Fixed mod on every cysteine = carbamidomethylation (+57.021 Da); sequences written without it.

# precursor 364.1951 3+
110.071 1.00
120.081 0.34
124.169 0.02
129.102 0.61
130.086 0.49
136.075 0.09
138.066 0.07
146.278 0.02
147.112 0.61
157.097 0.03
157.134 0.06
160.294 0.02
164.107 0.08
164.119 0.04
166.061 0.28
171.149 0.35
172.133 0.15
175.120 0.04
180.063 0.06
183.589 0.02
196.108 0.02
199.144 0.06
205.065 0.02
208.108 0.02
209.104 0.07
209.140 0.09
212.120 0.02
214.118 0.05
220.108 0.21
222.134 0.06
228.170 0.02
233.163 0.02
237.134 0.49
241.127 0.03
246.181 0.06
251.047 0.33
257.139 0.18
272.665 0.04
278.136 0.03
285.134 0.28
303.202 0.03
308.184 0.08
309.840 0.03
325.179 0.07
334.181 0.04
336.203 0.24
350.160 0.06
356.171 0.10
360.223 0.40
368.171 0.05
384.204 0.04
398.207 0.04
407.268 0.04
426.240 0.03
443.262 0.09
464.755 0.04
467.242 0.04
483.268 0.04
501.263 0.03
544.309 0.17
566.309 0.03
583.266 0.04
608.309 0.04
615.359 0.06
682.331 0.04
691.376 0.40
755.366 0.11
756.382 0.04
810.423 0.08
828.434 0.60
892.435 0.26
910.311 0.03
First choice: VVHFTM(ox)GGVK (confidence 99%)
Modifications: oxidation on M6 | Formula: C49H79N13O13S | Intensity explained: 72% | Bonds covered: 7 of 9 | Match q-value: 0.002 | Observed mass: 1089.563 Da
Fragment matches: 110.071 -> immonium H | 120.081 -> immonium F | 129.102 -> y1-H2O+ | 130.086 -> y1-NH3+ | 147.112 -> y1+ | 157.097 -> int. GV | 171.149 -> a2+ | 199.144 -> b2+ | 205.065 -> int. M(ox)G | 209.140 -> int. VH-CO | 214.118 -> int. GGV | 228.170 -> y2-H2O+ | 237.134 -> int. VH | 246.181 -> y2+ | 257.139 -> int. HF-CO | 285.134 -> int. HF | 303.202 -> y3+ | 336.203 -> b3+ | 360.223 -> y4+ | 384.204 -> int. VHF | 443.262 -> y5-CH4SO+ | 483.268 -> b4+ | 544.309 -> y6-CH4SO+ | 566.309 -> b5-H2O+ | 608.309 -> y6+ | 691.376 -> y7-CH4SO+ | 755.366 -> y7+ | 828.434 -> y8-CH4SO+ | 892.435 -> y8+

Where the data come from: The sample comes from Saccharomycopsis capsularis. Sample conditions: strain: CBS7262; material: cells; treatment: sporulation conditions; medium: YM agar; time: 24 days at 25°C. Cleaved with trypsin. Mass spectrometer: Q Exactive. Charge deconvolution was applied to those fragments whose charge was readable.